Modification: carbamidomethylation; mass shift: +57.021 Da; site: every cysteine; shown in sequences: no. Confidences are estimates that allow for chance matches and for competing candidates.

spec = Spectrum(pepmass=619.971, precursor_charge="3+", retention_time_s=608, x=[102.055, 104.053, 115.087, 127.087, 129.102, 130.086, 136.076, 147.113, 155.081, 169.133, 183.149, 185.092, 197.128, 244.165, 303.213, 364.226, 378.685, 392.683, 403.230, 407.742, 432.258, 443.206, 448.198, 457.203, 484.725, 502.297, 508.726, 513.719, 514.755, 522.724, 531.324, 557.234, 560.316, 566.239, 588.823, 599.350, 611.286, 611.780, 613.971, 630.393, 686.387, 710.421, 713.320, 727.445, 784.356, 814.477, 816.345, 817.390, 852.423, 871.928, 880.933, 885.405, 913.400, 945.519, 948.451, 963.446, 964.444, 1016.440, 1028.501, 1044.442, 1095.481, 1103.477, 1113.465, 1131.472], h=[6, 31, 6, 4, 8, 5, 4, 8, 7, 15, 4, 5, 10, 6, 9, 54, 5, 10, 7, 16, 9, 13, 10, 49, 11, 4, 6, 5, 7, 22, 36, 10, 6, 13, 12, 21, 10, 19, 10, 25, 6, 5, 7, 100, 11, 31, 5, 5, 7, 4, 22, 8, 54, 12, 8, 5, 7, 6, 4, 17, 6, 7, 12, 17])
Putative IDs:
1. PGTGRDEAEMSPVVERK (90%)
PTMs: none
Elemental formula: C76H128N24O28S
Monoisotopic mass: 1856.9051 Da
Intensity explained: 79%
Cleavages seen: 12 of 16
Taxon: Homo sapiens
Stretches of unproven order: T3-E7
Peak assignments: 727.445 (y6) | 364.226 (y6^2) | 913.400 (b9) | 457.203 (b9^2) | 531.324 (y4) | 814.477 (y7) | 104.053 (imm(M)) | 630.393 (y5) | 880.933 (y16^2) | 522.724 (b10^2) | 1131.472 (b11) | 1044.442 (b10) | 407.742 (y7^2) | 169.133 (PV-CO internal) | 566.239 (b11^2) | 1113.465 (b11-H2O) | 945.519 (y8) | 784.356 (b8) | 197.128 (PV internal) | 392.683 (b8^2) | 448.198 (b9-H2O^2) | 613.971 (parent-H2O^3) | 557.234 (b11-H2O^2) | 303.213 (y2) | 432.258 (y3) | 129.102 (y1-H2O) | 147.113 (y1) | 885.405 (a9) | 155.081 (b2) | 1103.477 (a11) | 852.423 (y15^2) | 713.320 (b7) | 1016.440 (a10) | 102.055 (imm(E)) | 185.092 (SP internal) | 130.086 (y1-NH3) | 710.421 (y6-NH3) | 513.719 (b10-H2O^2) | 127.087 (a2) | 871.928 (y16-H2O^2)

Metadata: The specimen is from Homo sapiens. Conditions of this sample: method: Q Exactive, LC-MS/MS. Protease for the digest: trypsin. Fragmentation = HCD.